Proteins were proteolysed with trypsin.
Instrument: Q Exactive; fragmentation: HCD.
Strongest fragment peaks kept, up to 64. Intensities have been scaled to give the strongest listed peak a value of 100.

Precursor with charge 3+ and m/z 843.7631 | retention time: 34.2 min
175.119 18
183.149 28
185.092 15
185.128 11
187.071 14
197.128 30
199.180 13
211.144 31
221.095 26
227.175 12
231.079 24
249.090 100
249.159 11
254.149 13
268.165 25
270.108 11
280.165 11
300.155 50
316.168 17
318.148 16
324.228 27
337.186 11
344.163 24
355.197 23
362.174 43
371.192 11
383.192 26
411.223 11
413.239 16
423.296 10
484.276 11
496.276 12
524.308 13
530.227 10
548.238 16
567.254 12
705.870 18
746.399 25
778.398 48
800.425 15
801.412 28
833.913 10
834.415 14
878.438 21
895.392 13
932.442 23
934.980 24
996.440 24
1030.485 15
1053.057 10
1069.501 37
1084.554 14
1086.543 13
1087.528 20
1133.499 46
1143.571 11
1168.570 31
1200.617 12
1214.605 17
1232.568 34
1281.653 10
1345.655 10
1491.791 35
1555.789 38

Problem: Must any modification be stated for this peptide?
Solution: Yes. What should be reported: oxidation on M1 and oxidation on M17.

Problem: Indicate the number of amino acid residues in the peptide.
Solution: 22 residues in total.

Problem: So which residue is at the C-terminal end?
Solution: Arginine, R.

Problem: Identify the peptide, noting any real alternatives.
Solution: M[Oxidation]TIGEIIAEPLIVHTNM[Oxidation]TTQER, probability 99%

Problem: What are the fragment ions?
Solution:
175.119  y1
895.392  y7
996.440  y8
1133.499  y9
567.254  y9++
1232.568  y10
1345.655  y11
1555.789  y13
778.398  y13++
878.438  y15++
934.980  y16++
1084.554  y19++
249.090  b2
362.174  b3
548.238  b5
932.442  y8-CH4SO
1069.501  y9-CH4SO
1168.570  y10-CH4SO
1281.653  y11-CH4SO
1491.791  y13-CH4SO
746.399  y13-CH4SO++
833.913  y14-H2O++
185.092  b2-CH4SO
231.079  b2-H2O
344.163  b3-H2O
355.197  b4-CH4SO
530.227  b5-H2O
221.095  a2
183.149  int. PL-CO
185.128  int. IA
187.071  int. GE
199.180  int. II-CO
211.144  int. PL
227.175  int. II
300.155  int. IGE
324.228  int. PLI
411.223  int. IAEP
413.239  int. IGEI
423.296  int. PLIV
834.415  y14-H2O++ isotope

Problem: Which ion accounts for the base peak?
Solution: You are looking at b2 at m/z 249.090, which corresponds to the first 2 residues (MT), charge 1+.

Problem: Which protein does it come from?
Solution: Oligopeptide transport ATP-binding protein AppF (COPRO5265_0640, B5Y898, Coprothermobacter proteolyticus), residues 112 to 133.

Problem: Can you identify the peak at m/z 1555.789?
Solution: Peak m/z 1555.789 -> y13: the last 13 residues (PLIVHTNMTTQER), charge 1+.